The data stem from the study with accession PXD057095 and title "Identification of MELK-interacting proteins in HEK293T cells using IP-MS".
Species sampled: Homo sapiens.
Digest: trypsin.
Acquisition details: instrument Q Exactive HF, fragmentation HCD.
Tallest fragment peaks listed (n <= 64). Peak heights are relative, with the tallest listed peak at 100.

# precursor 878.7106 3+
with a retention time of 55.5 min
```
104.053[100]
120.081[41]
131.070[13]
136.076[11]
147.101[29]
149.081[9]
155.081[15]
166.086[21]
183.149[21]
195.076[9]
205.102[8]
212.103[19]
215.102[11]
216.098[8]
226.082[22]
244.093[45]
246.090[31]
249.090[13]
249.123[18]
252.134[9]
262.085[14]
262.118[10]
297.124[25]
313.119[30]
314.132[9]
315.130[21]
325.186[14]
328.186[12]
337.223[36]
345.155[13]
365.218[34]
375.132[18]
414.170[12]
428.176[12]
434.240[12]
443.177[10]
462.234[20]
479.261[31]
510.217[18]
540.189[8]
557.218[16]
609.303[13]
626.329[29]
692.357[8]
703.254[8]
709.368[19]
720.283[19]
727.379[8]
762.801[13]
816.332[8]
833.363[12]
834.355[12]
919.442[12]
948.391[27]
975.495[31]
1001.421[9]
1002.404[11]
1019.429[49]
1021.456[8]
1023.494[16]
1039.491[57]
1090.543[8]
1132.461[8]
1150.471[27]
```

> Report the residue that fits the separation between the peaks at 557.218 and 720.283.
The residue matching the gap of 163.065 is tyrosine (Y), residue mass 163.063.

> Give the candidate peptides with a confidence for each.
1. NPTDEYLDAMMNEAPGPINFTM[Oxidation]F - 95%

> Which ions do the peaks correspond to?
166.086: y1
313.119: y2
414.170: y3
1039.491: y9
212.103: b2
428.176: b4
557.218: b5
720.283: b6
833.363: b7
948.391: b8
1019.429: b9
1150.471: b10
249.123: y2-CH4SO
975.495: y9-CH4SO
195.076: b2-NH3
540.189: b5-NH3
703.254: b6-NH3
816.332: b7-NH3
1001.421: b9-H2O
1002.404: b9-NH3
1132.461: b10-H2O
155.081: int. PG
216.098: int. NE-CO
226.082: int. NE-H2O
244.093: int. NE
246.090: int. MN
249.090: int. TM[Oxidation]
252.134: int. PGP
262.118: int. NF
314.132: int. PTD
315.130: int. NEA
325.186: int. PIN
365.218: int. PGPI
375.132: int. MNE
443.177: int. PTDE
479.261: int. PGPIN
626.329: int. PGPINF
104.053: imm M
120.081: imm F
136.076: imm Y

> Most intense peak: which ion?
m/z 104.053 represents imm M, namely the immonium ion of methionine.

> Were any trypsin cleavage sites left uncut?
It has none.

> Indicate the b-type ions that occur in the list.
b2, b4, b5, b6, b7, b8, b9 and b10.

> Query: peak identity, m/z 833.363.
The ion at m/z 833.363 is b7, corresponding to the first 7 residues (NPTDEYL), charge 1+.